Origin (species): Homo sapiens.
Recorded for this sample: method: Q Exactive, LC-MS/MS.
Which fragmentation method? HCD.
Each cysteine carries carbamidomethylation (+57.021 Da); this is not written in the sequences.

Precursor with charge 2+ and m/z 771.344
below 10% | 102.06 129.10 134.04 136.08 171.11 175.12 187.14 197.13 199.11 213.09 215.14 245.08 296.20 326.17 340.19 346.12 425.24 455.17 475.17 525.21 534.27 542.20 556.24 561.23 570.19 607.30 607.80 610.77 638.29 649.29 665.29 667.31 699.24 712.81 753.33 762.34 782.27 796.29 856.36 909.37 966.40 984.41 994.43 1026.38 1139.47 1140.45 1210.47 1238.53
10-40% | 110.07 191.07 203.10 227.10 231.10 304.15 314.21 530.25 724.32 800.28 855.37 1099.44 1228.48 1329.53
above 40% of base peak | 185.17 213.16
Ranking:
1) VLTEDEMGHPEIGD (99%)
Modifications: none
Molecular formula: C64H100N16O26S
Theoretical neutral mass: 1540.6715 Da
Bonds covered: 11 of 13
Interpreted peaks: 185.17 is a2, 213.16 is b2, 530.25 is y5, 1329.53 is y12, 1099.44 is y10, 231.10 is internal TE, 203.10 is internal TE-CO, 227.10 is internal PE, 314.21 is b3, 724.32 is y7, 110.07 is H immonium, 1228.48 is y11, 191.07 is y2, 855.37 is y8, 304.15 is y3, 984.41 is y9, 346.12 is internal TED, 215.14 is internal LT, 340.19 is internal PEI, 610.77 is b11-H2O++, 667.31 is y6, 134.04 is y1, 296.20 is b3-H2O, 187.14 is internal LT-CO, 762.34 is precursor-H2O++, 966.40 is y9-H2O, 197.13 is internal LT-H2O, 171.11 is internal IG, 245.08 is internal ED, 213.09 is internal TE-H2O, 994.43 is b9-H2O, 425.24 is b4-H2O, 712.81 is y13-H2O++, 455.17 is internal EMGH, 475.17 is internal TEDE, 102.06 is E immonium, 649.29 is y6-H2O, 199.11 is internal PE-CO, 1210.47 is y11-H2O, 1238.53 is b11